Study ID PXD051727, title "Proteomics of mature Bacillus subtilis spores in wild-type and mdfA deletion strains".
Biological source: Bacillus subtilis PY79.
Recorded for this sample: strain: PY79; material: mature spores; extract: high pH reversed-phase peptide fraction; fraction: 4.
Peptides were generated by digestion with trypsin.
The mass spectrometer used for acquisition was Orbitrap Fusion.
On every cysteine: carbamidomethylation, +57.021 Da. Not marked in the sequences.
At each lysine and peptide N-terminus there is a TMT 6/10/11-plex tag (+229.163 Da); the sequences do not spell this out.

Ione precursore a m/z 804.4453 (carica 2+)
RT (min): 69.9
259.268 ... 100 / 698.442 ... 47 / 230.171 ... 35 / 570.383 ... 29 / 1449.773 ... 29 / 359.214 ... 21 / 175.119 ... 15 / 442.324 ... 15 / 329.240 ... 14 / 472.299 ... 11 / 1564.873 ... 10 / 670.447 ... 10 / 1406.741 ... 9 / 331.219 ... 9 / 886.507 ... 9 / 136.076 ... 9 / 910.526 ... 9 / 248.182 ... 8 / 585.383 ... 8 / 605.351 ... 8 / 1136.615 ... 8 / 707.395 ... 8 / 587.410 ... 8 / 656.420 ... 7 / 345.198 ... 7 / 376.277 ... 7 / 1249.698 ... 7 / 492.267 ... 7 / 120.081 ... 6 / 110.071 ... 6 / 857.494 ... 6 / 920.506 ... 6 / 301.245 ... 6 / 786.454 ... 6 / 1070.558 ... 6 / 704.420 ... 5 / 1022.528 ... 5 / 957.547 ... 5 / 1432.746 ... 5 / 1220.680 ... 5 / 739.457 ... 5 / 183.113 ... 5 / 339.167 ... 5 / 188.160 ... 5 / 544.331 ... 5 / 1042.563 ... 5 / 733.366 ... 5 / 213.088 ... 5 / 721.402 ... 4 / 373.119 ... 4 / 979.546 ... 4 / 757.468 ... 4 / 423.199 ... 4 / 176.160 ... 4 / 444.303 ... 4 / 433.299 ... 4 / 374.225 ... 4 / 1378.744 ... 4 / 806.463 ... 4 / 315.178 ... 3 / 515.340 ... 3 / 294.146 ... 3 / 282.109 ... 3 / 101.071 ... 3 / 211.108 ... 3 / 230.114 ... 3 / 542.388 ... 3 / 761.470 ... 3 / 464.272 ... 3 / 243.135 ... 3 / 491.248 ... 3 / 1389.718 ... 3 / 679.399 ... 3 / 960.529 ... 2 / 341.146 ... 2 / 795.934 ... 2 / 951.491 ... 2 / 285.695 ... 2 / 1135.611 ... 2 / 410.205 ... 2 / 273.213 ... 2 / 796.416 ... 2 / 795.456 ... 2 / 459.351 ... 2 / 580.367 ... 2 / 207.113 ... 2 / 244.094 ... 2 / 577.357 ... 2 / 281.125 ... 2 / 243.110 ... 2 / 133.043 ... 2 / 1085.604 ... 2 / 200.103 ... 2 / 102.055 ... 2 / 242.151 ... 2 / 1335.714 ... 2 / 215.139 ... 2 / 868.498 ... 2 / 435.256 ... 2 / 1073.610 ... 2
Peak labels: y1 = 175.119, y6 = 721.402, y8 = 951.491, y9 = 1022.528, y10 = 1135.611, b1 = 359.214, b2 = 472.299, b3 = 585.383, b4 = 656.420, b5 = 757.468, b6 = 886.507, b7 = 957.547, b8 = 1085.604, b5-H2O = 739.457, b6-H2O = 868.498, a1 = 331.219, a2 = 444.303, imm. Q = 101.071, imm. E = 102.055, imm. F = 120.081, whole tag = 230.171, y10 iso1 = 1136.615
Best match: EILATEAQLSFR via the M+1 peak [0.75]